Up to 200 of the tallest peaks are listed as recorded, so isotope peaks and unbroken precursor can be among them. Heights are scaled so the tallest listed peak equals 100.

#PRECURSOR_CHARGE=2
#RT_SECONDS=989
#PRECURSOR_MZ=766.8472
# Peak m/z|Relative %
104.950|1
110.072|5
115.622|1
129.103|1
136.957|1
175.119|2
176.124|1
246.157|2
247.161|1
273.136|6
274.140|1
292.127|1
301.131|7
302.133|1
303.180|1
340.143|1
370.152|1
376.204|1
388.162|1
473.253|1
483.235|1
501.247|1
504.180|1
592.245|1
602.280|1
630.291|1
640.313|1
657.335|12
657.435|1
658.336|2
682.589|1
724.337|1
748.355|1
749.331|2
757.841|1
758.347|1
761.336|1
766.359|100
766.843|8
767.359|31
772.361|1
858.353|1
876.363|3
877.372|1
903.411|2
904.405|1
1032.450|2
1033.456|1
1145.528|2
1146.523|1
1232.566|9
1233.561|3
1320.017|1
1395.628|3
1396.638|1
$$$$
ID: HYSLEMDPAGEQR (99%)
Chemical formula: C64H97N19O23S
Explained intensity: 37%
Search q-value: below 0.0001
Source protein: UBA-like (DEACI_1283, A0A8S0Y4Z3)
Protein positions: 123-135
Taxon: Acididesulfobacillus acetoxydans
Order not fixed by the main ion series: P8-E11
Peak labels:
immonium H	110.072
y1	175.119
y1 M+1	176.124
a2	273.136
a2 M+1	274.140
b2	301.131
b2 M+1	302.133
y2	303.180
b3-H2O	370.152
b3	388.162
a4	473.253
b4-H2O	483.235
b4	501.247
b5	630.291
y6-NH3	640.313
y6	657.335
y6 M+1	658.336
precursor-H2O²⁺	757.841
precursor-H2O²⁺ M+1	758.347
b6	761.336
precursor²⁺	766.843
y7	772.361
b7-H2O	858.353
b7	876.363
b7 M+1	877.372
y8	903.411
y9	1032.450
y9 M+1	1033.456
y10	1145.528
y10 M+1	1146.523
y11	1232.566
y11 M+1	1233.561
y12	1395.628
y12 M+1	1396.638

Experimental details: Species of origin: Acididesulfobacillus acetoxydans. Protease for the digest: trypsin. Instrument: Orbitrap Exploris 480 (fragmentation by HCD).